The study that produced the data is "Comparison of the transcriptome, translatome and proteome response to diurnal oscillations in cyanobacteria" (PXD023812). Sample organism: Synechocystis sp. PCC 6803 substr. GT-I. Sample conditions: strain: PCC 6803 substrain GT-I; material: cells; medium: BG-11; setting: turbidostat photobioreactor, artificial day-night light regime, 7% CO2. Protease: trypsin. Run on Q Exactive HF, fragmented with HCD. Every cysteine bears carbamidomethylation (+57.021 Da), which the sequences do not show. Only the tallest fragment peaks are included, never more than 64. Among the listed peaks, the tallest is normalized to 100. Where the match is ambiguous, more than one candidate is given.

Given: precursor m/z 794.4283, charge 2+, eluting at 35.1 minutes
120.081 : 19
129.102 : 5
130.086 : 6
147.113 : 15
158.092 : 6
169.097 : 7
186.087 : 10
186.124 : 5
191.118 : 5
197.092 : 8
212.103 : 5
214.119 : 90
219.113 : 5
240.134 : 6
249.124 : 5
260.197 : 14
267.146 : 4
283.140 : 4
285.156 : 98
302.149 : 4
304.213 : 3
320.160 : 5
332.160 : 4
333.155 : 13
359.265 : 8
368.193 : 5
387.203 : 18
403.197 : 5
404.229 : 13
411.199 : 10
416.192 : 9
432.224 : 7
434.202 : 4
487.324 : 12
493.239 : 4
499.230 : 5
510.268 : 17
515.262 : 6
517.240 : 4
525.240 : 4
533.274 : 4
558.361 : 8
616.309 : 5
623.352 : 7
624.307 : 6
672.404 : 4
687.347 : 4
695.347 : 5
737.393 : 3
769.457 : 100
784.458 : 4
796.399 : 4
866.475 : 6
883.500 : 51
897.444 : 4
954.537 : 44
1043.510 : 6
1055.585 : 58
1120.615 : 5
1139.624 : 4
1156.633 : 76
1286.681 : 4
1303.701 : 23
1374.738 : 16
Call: VNAFTTANPNAQVIK
P(correct): 99%
Not ruled out: nothing close
Formula: C70H114N20O22 | Calculated mass: 1586.8417 Da | Mass error: +0.2 ppm | Share of listed intensity explained: 87% | Bonds covered: 13 of 14 | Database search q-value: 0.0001 | Precursor neutral mass: 1586.842 Da | Order taken from the database: V1-N2
Fragment ions: [(769.46, "y7"), (285.16, "b3"), (214.12, "b2"), (1156.63, "y11"), (1055.59, "y10"), (883.50, "y8"), (954.54, "y9"), (1303.70, "y12"), (120.08, "F immonium"), (510.27, "int. PNAQV"), (1374.74, "y13"), (147.11, "y1"), (260.20, "y2"), (333.16, "int. NAF"), (404.23, "a4"), (487.32, "y4"), (186.09, "int. NA"), (411.20, "int. PNAQ"), (359.27, "y3"), (197.09, "b2-NH3"), (558.36, "y5"), (432.22, "b4"), (623.35, "int. PNAQVI"), (515.26, "b5-H2O"), (866.48, "y8-NH3"), (158.09, "int. NA-CO"), (130.09, "y1-NH3"), (186.12, "a2"), (191.12, "int. AF-CO"), (129.10, "y1-H2O"), (219.11, "int. AF"), (320.16, "int. AFT"), (249.12, "int. FT"), (616.31, "b6-H2O"), (212.10, "int. NP"), (434.20, "int. NAFT"), (687.35, "b7-H2O"), (533.27, "b5"), (267.15, "b3-H2O"), (672.40, "y6"), (283.14, "int. ANP"), (1286.68, "y12-NH3"), (302.15, "int. AFT-H2O")]